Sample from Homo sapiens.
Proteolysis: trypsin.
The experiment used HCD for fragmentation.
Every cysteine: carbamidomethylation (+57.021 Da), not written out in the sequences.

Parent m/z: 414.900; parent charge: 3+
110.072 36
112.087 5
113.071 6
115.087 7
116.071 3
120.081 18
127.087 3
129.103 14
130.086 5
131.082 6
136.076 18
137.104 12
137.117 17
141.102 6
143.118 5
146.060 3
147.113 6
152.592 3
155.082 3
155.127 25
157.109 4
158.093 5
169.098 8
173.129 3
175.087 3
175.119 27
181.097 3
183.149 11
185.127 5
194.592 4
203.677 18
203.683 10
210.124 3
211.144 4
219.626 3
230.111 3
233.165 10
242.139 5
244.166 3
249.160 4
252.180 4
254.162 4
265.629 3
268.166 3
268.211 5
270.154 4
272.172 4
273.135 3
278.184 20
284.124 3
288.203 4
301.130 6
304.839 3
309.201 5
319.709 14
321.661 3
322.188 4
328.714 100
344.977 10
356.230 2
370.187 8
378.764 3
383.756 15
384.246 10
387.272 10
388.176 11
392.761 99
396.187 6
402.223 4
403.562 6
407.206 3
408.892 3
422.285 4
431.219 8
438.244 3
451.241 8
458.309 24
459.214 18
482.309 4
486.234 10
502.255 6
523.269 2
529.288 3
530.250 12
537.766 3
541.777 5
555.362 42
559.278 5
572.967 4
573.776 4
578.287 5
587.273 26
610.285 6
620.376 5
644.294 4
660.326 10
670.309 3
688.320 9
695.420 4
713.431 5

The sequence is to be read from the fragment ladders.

Precursor at m/z 414.900 and 3+, hence neutral mass 1241.678 Da.

y series | from C-terminus | start H2O + H+ (19.018):
y1 175.119: +156.101 = R
y2 288.203: +113.084 = L/I
y3 387.272: +99.069 = V
y4 458.309: +71.037 = A
y5 555.362: +97.053 = P
y7 713.431: +158.069 = possibly A + S, or G + T
Gap between the last y ion and the whole peptide (MH+): 529.25 = an unresolved gap

b-ion series, N-terminus onward, starting at 1.007 (a proton):
b? 388.176: +387.169 = an unresolved gap
b? 459.214: +71.038 = A
b? 530.250: +71.036 = A
b? 587.273: +57.023 = G
b? 688.320: +101.047 = T

So far the sequence reads [387.169 Da]AAGTPAVLR, with masses in place of the unread parts. Leu and Ile weigh the same, so both are written L.

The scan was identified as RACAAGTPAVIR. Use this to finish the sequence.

Gap 387.169 -> RAC(cam) (387.169)
Its calculated mass is 1241.666 Da, and the precursor gives 1241.678.

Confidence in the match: 0.99
Annotated peaks: 175.119 is y1, 288.203 is y2, 387.272 is y3, 458.309 is y4, 555.362 is y5, 278.184 is y5 2+, 713.431 is y7, 388.176 is b3, 194.592 is b3 2+, 459.214 is b4, 230.111 is b4 2+, 530.250 is b5, 265.629 is b5 2+, 587.273 is b6, 688.320 is b7, 157.109 is y1-H2O, 158.093 is y1-NH3, 695.420 is y7-H2O, 670.309 is b7-H2O, 431.219 is a4, 502.255 is a5, 559.278 is a6, 660.326 is a7, 408.892 is precursor-H2O 3+, 268.166 is internal PAV, 112.087 is imm. R-NH3